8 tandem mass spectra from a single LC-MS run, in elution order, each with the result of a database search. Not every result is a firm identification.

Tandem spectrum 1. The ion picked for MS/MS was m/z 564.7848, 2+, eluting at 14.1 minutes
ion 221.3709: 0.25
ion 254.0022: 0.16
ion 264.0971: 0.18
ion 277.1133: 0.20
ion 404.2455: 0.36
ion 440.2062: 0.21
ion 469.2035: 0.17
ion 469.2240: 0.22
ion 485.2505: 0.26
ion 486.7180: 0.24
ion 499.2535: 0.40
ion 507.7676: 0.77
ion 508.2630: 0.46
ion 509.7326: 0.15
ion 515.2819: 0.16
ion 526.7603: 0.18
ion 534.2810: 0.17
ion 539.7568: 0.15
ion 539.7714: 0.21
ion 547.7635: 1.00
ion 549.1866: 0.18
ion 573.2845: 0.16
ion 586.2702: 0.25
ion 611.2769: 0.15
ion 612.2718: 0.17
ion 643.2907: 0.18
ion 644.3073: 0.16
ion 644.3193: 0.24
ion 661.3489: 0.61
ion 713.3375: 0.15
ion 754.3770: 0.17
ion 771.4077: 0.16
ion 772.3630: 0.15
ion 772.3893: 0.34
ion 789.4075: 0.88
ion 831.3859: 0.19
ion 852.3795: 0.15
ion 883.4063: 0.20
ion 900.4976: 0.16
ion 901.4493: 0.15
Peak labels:
mz,ion
661.35,y5
789.41,y6 +Q
507.77,y8²⁺ +PQ
515.28,y4-H2O
644.32,y5-NH3
771.41,y6-H2O
772.39,y6-NH3
499.25,y8-NH3²⁺
Top hit: NPQQQE[Carbamidomethyl]SLK
ID confidence: 0.25
Other possibilities: NPQQQESLK[Carbamidomethyl] (confidence 0.10); anything else (confidence 0.65)
Observed mass: 1127.555 Da

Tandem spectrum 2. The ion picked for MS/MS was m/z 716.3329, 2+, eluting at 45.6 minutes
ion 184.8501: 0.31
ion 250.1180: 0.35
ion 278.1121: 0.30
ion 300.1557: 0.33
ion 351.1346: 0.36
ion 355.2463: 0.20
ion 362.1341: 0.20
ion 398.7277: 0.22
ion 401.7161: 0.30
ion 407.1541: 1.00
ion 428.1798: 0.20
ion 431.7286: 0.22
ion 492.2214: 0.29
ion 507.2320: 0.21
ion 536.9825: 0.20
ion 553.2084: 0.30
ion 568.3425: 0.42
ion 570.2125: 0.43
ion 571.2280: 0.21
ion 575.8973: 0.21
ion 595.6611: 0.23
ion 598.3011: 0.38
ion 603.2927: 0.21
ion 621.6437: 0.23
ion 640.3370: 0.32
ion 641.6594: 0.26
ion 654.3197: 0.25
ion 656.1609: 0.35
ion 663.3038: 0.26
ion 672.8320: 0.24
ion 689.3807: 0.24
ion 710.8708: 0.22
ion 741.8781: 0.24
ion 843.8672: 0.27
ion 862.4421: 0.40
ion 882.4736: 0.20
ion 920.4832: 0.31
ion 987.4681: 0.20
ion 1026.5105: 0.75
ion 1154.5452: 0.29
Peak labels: -
Top hit: unidentified
Observed mass: 1430.651 Da

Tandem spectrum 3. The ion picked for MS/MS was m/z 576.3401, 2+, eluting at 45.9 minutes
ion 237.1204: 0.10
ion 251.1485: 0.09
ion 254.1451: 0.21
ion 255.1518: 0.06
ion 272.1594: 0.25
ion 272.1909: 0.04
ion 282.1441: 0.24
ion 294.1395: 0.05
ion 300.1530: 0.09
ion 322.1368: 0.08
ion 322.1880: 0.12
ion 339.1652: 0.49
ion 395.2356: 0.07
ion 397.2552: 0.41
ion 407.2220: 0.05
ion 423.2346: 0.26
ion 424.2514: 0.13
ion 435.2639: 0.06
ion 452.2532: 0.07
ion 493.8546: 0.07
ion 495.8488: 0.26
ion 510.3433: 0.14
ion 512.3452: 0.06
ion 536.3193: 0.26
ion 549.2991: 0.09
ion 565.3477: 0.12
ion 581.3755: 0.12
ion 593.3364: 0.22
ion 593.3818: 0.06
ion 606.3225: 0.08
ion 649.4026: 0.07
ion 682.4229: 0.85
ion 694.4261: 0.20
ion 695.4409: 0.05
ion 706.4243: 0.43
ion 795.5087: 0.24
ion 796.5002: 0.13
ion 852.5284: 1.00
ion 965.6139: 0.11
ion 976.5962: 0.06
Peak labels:
mz,ion
397.26,y3 +HIK
510.34,y4 +L
581.38,y5 +A
682.42,y6 +T
795.51,y7 +I
852.53,y8 +G
965.61,y9 +L
300.15,b2 +E[Carbamidomethyl]L
282.14,b2-H2O
339.17,b3-H2O
452.25,b4-H2O
272.16,a2
251.15,int LH
322.19,int ALH
423.23,int TALH
Top hit: E[Carbamidomethyl]LGITALHIK
ID confidence: 0.60
Other possibilities: [Carbamidomethyl]-ELGITALHIK (confidence 0.25); anything else (confidence 0.15)
Observed mass: 1150.666 Da

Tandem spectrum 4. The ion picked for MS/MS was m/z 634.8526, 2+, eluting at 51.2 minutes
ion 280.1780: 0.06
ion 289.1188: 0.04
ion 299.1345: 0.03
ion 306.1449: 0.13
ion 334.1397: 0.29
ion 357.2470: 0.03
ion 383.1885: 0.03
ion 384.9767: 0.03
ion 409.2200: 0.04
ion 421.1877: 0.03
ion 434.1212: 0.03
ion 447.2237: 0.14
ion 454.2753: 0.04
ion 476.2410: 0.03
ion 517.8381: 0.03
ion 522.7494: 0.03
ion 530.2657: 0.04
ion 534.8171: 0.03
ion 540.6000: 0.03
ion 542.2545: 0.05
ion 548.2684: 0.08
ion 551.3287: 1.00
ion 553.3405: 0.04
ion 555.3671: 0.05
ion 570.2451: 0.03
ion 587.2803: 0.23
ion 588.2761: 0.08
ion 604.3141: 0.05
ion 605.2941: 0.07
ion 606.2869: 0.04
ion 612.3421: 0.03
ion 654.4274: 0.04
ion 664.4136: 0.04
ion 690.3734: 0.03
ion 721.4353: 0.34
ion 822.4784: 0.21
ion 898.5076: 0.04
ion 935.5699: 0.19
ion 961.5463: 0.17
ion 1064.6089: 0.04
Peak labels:
mz,ion
961.55,y8
409.22,b3 +[Carbamidomethyl]-HIT
280.18,a2
Top hit: [Carbamidomethyl]-HITLIFNPTR
ID confidence: 0.20
Other possibilities: H[Carbamidomethyl]ITLIFNPTR (confidence 0.05); anything else (confidence 0.75)
Observed mass: 1267.691 Da

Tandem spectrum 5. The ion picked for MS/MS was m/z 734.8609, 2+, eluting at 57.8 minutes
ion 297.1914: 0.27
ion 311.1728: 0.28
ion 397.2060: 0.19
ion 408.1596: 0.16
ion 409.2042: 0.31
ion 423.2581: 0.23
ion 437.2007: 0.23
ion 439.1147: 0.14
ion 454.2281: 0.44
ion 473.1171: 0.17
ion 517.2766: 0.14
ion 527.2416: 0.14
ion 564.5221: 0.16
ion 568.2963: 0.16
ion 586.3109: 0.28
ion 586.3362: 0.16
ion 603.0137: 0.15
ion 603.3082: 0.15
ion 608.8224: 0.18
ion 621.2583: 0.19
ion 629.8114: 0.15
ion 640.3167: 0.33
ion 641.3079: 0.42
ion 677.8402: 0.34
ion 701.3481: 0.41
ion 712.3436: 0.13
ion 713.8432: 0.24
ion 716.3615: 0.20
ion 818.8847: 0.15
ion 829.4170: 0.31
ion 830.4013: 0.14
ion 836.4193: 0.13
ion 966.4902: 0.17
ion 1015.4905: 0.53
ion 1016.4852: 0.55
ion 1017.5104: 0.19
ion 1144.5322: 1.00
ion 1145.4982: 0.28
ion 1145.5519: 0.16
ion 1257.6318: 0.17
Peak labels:
mz,ion
423.26,y3 +IYK
701.35,y5 +DY
829.42,y6 +Q
1015.49,y7 +W
1144.53,y8 +E
1257.63,y9 +L
677.84,y10²⁺ +P
454.23,b4
640.32,b5 +W
297.19,a3
1016.49,y7 13C
Top hit: [Carbamidomethyl]-GPLEWQDYIYK
ID confidence: 0.90
Mods: carbamidomethylation on the N-terminus | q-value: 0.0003 | Observed mass: 1467.707 Da

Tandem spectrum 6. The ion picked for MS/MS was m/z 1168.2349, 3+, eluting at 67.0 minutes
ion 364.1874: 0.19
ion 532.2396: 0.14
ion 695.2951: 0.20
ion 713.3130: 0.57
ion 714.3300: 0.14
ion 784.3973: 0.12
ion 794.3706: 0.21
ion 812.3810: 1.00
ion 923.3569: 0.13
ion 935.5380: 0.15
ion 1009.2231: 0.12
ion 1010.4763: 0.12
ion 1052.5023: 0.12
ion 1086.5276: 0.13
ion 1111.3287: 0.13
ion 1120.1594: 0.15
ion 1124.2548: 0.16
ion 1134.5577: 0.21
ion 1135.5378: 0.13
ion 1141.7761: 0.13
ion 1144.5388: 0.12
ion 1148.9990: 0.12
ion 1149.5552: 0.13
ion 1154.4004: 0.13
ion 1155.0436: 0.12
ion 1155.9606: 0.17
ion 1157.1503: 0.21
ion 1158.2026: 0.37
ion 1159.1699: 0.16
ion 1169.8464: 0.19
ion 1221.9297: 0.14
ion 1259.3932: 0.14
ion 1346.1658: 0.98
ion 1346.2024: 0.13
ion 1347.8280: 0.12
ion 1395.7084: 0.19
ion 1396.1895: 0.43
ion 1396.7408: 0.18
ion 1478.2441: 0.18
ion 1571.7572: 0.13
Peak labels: -
Top hit: unknown
Observed mass: 3501.683 Da

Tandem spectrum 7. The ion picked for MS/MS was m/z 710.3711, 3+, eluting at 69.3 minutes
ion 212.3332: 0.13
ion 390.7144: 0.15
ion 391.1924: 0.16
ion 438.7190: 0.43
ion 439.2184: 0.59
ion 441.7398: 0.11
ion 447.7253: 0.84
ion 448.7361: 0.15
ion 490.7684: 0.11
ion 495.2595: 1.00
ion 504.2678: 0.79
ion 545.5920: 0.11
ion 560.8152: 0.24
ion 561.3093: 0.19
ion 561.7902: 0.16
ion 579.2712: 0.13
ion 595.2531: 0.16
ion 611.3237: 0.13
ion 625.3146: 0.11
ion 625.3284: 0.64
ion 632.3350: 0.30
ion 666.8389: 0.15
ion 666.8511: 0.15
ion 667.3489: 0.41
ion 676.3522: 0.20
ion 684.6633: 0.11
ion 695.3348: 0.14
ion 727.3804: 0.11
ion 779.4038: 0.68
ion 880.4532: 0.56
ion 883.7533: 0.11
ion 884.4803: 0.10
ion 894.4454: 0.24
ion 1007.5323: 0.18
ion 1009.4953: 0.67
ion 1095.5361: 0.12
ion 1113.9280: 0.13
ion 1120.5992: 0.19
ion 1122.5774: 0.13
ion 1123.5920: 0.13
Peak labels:
mz,ion
391.19,y3 +DTR
632.34,y5 +QL
779.40,y6 +F
880.45,y7 +T
1009.50,y8 +E
1122.58,y9 +L
561.79,y9²⁺
595.25,b4
894.45,b7 +VLS
447.73,b7²⁺
1007.53,b8 +L
1120.60,b9 +L
560.82,b9²⁺
625.33,b10²⁺ +E
438.72,b7-H2O²⁺
439.22,b7-NH3²⁺
495.26,b8-H2O²⁺
666.85,b11-H2O²⁺
667.35,b11-NH3²⁺
Top hit: H[Carbamidomethyl]REDVLSLLETFQLDTR
ID confidence: 0.45
Other possibilities: [Carbamidomethyl]-HREDVLSLLETFQLDTR (confidence 0.10); HRE[Carbamidomethyl]DVLSLLETFQLDTR (confidence 0.10); HRED[Carbamidomethyl]VLSLLETFQLDTR (confidence 0.10); anything else (confidence 0.25)
Observed mass: 2128.091 Da

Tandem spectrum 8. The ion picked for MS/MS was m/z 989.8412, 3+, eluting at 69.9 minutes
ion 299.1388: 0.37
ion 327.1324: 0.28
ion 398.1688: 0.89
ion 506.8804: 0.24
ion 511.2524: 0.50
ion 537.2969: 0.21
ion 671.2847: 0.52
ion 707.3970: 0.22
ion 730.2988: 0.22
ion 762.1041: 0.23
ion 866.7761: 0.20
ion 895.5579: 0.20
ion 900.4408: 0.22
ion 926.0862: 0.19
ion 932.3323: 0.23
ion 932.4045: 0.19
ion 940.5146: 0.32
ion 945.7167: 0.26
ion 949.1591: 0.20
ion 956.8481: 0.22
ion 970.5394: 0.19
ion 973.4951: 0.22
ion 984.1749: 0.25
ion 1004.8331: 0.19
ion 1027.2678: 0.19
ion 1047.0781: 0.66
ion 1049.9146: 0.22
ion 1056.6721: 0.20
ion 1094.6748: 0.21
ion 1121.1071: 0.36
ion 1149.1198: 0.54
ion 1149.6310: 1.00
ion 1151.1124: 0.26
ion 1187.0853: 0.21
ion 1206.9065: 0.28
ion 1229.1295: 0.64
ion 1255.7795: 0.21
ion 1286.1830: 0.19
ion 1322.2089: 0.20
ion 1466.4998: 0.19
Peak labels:
mz,ion
940.51,y17²⁺
1047.08,y20²⁺ +GGV
1149.12,y22²⁺ +GF
1229.13,y23²⁺ +C[Carbamidomethyl]
327.13,b2 +YY
398.17,b3 +A
511.25,b4 +L
671.28,b5 +C[Carbamidomethyl]
299.14,a2
1149.63,y22²⁺ 13C
Top hit: YYALC[Carbamidomethyl]GFGGVLSC[Carbamidomethyl]GLTH[Carbamidomethyl]TAVVPLDLVK
ID confidence: 0.30
Other possibilities: YYALC[Carbamidomethyl]GFGGVLSC[Carbamidomethyl]GLTHTAVVPLD[Carbamidomethyl]LVK (confidence 0.05); anything else (confidence 0.65)
Observed mass: 2966.502 Da

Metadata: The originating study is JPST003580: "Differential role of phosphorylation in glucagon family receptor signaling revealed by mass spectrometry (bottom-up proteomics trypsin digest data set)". The sample was taken from Homo sapiens. Sample conditions: strain: FreeStyle 293-F; material: cells; treatment: vehicle (DMSO); time: 10 min. enzyme=trypsin.